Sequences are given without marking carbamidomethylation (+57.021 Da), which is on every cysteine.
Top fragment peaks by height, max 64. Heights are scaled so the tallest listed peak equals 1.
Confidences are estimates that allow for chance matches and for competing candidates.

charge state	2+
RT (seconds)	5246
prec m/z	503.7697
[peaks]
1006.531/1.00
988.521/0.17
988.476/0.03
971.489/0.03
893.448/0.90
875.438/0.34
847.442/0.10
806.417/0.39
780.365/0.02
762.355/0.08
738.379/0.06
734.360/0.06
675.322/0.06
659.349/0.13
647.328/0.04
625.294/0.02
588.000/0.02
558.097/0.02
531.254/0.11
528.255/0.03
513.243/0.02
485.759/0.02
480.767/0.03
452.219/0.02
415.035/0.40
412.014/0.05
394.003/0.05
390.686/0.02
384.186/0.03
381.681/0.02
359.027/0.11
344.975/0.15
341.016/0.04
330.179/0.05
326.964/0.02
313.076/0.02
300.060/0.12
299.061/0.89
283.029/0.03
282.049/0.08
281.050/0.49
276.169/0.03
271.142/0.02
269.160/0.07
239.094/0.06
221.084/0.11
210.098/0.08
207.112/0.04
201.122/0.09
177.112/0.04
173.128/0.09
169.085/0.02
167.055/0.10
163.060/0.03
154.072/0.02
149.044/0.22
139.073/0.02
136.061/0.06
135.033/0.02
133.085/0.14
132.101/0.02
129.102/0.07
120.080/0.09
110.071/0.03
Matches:
1. ISFKFDHL (99%)
Mods: none; Elemental formula: C49H71N11O12; Monoisotopic mass: 1005.5284 Da; Bonds covered: 7 of 7; From protein: F-actin-capping protein subunit alpha-1 (Capza1, P47753); Measured neutral mass: 1005.525 Da; Cleavage: one end was not made by the enzyme
Fragment assignments:
| m/z | ion |
|---|---|
| 110.071 | imm H |
| 120.080 | imm F |
| 132.101 | y(1) |
| 173.128 | a(2) |
| 201.122 | b(2) |
| 269.160 | y(2) |
| 330.179 | y(5)^2 |
| 384.186 | y(3) |
| 513.243 | y(4)-H2O |
| 528.255 | KFDH internal |
| 531.254 | y(4) |
| 659.349 | y(5) |
| 738.379 | b(6) |
| 806.417 | y(6) |
| 847.442 | a(7) |
| 875.438 | b(7) |
| 893.448 | y(7) |
| 1006.531 | prec |

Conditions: Proteolysis: trypsin. Data were collected on Orbitrap Fusion Lumos.